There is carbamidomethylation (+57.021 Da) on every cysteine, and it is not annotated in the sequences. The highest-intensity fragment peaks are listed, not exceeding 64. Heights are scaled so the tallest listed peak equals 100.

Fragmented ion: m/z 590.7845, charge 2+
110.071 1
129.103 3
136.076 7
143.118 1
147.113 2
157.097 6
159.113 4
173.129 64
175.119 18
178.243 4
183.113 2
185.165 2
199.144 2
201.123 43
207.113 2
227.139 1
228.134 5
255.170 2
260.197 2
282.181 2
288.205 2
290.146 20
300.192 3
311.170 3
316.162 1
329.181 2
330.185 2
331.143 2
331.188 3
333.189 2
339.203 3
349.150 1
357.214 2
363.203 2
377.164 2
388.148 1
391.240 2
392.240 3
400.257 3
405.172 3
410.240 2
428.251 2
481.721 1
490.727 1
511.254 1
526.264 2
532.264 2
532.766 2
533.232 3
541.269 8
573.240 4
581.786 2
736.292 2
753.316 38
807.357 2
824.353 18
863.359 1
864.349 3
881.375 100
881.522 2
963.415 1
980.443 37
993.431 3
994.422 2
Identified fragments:
ion	m/z
y(1)	175.12
y(2)	290.15
y(3)	405.17
y(4)	533.23
y(6)	753.32
y(6)++	377.16
y(7)	824.35
y(8)	881.38
y(9)	980.44
y(9)++	490.73
b(2)	201.12
b(3)	300.19
b(4)	357.21
b(5)	428.25
y(3)-NH3	388.15
y(6)-NH3	736.29
y(8)-H2O	863.36
y(8)-NH3	864.35
y(9)-NH3	963.42
y(9)-H2O++	481.72
b(2)-H2O	183.11
b(3)-H2O	282.18
b(4)-H2O	339.20
b(5)-H2O	410.24
a(2)	173.13
a(5)	400.26
internal VG-CO	129.10
internal VG	157.10
internal VGA	228.13
internal YGQ	349.15
Y immonium	136.08
ID: SLVGAYGQDDR
Conf.: 99%
PTMs: none
Calculated mass: 1179.5520 Da
Precursor mass error: +2.1 ppm
Bonds covered: 8 of 10

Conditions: The sample comes from Moorella thermoacetica ATCC 39073. The sample: strain: ATCC 39073. The protein sample was treated with trypsin for digestion. Setup: Orbitrap Fusion Lumos, HCD.